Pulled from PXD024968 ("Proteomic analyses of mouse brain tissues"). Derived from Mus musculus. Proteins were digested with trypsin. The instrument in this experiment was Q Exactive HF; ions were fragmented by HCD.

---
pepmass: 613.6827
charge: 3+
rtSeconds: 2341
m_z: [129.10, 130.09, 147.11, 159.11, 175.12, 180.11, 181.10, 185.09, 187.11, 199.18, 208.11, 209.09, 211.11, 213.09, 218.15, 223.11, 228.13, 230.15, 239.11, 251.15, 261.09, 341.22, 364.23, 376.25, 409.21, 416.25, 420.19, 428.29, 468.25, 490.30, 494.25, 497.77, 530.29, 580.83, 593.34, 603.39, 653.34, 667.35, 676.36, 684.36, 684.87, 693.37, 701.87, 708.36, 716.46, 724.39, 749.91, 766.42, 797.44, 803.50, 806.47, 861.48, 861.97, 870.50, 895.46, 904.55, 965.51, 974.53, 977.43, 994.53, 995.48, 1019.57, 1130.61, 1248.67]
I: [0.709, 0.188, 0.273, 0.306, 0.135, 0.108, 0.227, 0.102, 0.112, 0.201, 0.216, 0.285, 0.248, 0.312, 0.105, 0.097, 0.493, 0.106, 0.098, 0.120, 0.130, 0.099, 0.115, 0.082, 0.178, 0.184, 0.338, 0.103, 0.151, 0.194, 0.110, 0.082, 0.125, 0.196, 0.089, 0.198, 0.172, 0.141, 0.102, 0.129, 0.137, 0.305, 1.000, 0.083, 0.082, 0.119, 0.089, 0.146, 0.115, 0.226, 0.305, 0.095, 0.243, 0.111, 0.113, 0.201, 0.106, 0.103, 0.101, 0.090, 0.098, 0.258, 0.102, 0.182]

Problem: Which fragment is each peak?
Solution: 147.11: y1, 376.25: y3, 490.30: y4, 603.39: y5, 716.46: y6, 803.50: y7, 904.55: y8, 1019.57: y9, 1248.67: y11, 693.37: y12^2, 749.91: y13^2, 806.47: y14^2, 870.50: y15^2, 228.13: b2, 341.22: b3, 468.25: b8^2, 129.10: y1-18, 130.09: y1-17, 1130.61: y10-17, 684.36: y12-18^2, 684.87: y12-17^2, 797.44: y14-18^2, 861.48: y15-18^2, 861.97: y15-17^2, 211.11: b2-17, 364.23: LLH internal

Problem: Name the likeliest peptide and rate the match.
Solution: VQLLHTQN[Deamidated]TSLINTKK (prob. 95%)

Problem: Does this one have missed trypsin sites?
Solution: Cleavage was missed after K15, for a total of 1.